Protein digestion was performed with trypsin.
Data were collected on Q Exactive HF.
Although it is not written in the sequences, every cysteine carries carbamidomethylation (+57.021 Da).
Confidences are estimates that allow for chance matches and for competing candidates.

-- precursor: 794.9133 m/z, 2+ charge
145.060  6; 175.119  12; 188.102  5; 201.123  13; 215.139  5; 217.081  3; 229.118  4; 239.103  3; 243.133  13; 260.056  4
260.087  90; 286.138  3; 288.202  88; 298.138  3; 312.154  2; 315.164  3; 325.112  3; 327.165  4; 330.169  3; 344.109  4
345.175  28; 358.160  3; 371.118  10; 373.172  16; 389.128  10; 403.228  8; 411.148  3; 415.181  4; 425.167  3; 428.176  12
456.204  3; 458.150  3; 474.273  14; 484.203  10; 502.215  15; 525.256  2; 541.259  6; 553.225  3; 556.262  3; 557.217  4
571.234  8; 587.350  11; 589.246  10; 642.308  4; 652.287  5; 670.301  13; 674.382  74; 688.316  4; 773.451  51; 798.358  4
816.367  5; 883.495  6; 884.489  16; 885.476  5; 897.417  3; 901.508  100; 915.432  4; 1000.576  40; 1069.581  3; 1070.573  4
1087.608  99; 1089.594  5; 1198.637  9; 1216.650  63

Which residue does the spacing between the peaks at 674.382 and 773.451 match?
Difference 99.069, in line with valine (V) (residue mass 99.068).

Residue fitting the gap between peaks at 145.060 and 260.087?
Difference 115.027, in line with aspartate (D) (residue mass 115.027).

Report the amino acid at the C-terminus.
R, arginine.

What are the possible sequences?
SGDIESVQVSIADLR
Probability correct: 99%

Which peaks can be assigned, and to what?
145.060 = b2 | 175.119 = y1 | 201.123 = int SI | 215.139 = int IE-CO | 217.081 = int ES | 229.118 = int DI | 243.133 = int IE | 260.087 = b3 | 286.138 = int GDI | 288.202 = y2 | 315.164 = int SVQ | 345.175 = a4 | 358.160 = int DIE | 373.172 = b4 | 403.228 = y3 | 415.181 = int GDIE | 484.203 = b5-H2O | 502.215 = b5 | 571.234 = b6-H2O | 587.350 = y5 | 589.246 = b6 | 670.301 = b7-H2O | 674.382 = y6 | 688.316 = b7 | 773.451 = y7 | 798.358 = b8-H2O | 816.367 = b8 | 883.495 = y8-H2O | 884.489 = y8-NH3 | 901.508 = y8 | 915.432 = b9 | 1000.576 = y9 | 1070.573 = y10-NH3 | 1087.608 = y10 | 1198.637 = y11-H2O | 1216.650 = y11

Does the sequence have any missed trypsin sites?
Missed sites: 0.

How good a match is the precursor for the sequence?
Theoretical m/z 794.9125; mass error +1.0 ppm.